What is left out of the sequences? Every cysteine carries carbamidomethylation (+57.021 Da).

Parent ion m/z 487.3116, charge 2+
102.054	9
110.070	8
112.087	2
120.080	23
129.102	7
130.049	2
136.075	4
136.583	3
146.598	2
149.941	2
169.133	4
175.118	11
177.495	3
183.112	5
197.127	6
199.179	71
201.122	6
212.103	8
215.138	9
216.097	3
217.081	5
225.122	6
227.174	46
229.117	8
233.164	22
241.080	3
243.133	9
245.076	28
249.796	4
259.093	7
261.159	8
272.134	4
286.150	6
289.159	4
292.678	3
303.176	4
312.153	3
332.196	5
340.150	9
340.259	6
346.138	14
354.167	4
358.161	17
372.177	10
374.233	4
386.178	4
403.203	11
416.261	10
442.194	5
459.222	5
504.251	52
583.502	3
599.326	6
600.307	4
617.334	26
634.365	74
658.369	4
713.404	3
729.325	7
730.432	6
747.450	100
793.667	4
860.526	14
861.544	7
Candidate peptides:
1. LLLFAIQR, probability 99%
Modified residues: none
Chemical formula: C47H80N12O10
Calculated mass: 972.6120 Da
Error: -3.5 ppm
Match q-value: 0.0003
Taxon: Homo sapiens
Fragment matches: y1 +R at 175.118, y2 +Q at 303.176, y3 +I at 416.261, y5 +FA at 634.365, y6 +L at 747.450, y6++ at 374.233, y7 +L at 860.526, b2 +LL at 227.174, b3 +L at 340.259, y2-NH3 at 286.150, y5-NH3 at 617.334, y6-NH3 at 730.432, a2 at 199.179, internal-LF-CO at 233.164, internal-LF at 261.159, internal-LFA at 332.196, imm R-NH3 at 112.087, imm F at 120.080
Another precursor seems to contribute: LDELEELLTNNR (3+, m/z 486.92): b2 at 229.117, y2 at 289.159, b3 at 358.161, y3 at 403.203, y4 at 504.251, b6 at 729.325

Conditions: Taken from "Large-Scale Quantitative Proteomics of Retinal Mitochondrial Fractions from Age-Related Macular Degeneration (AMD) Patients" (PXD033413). The sample is from Homo sapiens. Recorded for this sample: material: retinal pigment epithelium, organelle-enriched fraction; clinical group: no AMD (Minnesota Grading System stage 1). Proteins were proteolysed with trypsin. The instrument in this experiment was Orbitrap Fusion Lumos.